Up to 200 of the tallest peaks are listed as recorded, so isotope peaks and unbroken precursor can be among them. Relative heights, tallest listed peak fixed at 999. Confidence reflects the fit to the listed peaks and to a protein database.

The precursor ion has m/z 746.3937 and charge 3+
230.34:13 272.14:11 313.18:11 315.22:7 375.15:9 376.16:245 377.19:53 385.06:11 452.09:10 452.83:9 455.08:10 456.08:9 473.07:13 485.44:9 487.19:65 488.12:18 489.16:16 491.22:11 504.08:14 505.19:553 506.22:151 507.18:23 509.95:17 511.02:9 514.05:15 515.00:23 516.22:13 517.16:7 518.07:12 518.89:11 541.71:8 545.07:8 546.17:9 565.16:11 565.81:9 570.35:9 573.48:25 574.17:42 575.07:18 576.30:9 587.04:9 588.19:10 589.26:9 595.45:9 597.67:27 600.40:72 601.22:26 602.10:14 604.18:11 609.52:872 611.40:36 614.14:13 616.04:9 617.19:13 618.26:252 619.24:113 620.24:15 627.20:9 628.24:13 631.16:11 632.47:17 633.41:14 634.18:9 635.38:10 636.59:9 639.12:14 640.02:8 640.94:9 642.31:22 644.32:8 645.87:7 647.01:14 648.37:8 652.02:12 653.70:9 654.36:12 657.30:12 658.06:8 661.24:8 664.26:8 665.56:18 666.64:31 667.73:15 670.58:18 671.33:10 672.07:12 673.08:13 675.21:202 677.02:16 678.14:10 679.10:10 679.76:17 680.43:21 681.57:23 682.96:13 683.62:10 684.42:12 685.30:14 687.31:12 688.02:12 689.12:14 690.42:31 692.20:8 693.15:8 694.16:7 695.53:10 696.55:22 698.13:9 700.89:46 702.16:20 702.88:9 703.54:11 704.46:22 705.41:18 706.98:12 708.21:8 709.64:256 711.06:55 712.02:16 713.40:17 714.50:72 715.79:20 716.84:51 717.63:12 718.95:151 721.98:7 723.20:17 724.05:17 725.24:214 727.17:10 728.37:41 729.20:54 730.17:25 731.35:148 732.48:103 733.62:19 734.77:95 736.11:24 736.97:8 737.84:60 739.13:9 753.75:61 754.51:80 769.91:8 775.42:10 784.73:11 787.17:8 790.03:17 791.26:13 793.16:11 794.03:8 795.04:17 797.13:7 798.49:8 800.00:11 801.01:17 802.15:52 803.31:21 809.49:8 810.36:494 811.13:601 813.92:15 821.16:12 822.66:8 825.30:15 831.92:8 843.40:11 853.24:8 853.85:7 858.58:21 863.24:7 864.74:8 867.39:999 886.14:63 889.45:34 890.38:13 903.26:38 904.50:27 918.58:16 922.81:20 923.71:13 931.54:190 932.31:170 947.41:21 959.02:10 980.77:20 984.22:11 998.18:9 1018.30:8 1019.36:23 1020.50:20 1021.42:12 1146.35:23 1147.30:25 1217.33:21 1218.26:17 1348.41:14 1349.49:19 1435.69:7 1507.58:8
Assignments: 376.16 y1 +K(tmt), 505.19 y2 +E, 618.26 y3 +L, 731.35 y4 +L, 889.45 y6 +SA, 903.26 b6, 1146.35 b8 +DQ, 1217.33 b9 +A, 609.52 b9(2+), 675.21 b10(2+) +M, 753.75 b12(2+) +SA, 810.36 b13(2+) +L, 867.39 b14(2+) +L, 931.54 b15(2+) +E, 487.19 y2-18, 709.64 b11-18(2+) or b11-17(2+), 377.19 y1 iso1, 488.12 y2-18 iso1, 506.22 y2 iso1, 619.24 y3 iso1, 890.38 y6 iso1, 1218.26 b9 iso1
Suggested sequence: (tmt)-SNNMNLDQAMSALLEK(tmt)
Confidence: almost certain
Modified residues: a TMT 6/10/11-plex tag on the N-terminus and a TMT 6/10/11-plex tag on K16
Calculated monoisotopic mass: 2236.1597 Da
Backbone bonds with an ion: 8 of 15
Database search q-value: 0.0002
Protein: Trinucleotide repeat-containing gene 6C protein (TNRC6C, Q9HCJ0)
Position in protein: 1170-1185
Measured neutral mass: 2236.159 Da
Residues the ladder does not order: S1-L6, D7-Q8, S11-A12

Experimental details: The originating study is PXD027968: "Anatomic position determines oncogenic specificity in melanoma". Material from Homo sapiens was analysed. Recorded for this sample: strain: WM3918; material: melanoma cells; genotype: CRKL overexpression; extract: anti-V5 immunoprecipitation; multiplexed groups: V5-tagged CRKL bait (6 replicates) and untagged CRKL control (5 replicates). The proteins were cleaved with trypsin. Fragmentation was carried out by CID, with Orbitrap Fusion Lumos as the instrument. Fragment tolerance: 0.5 m/z.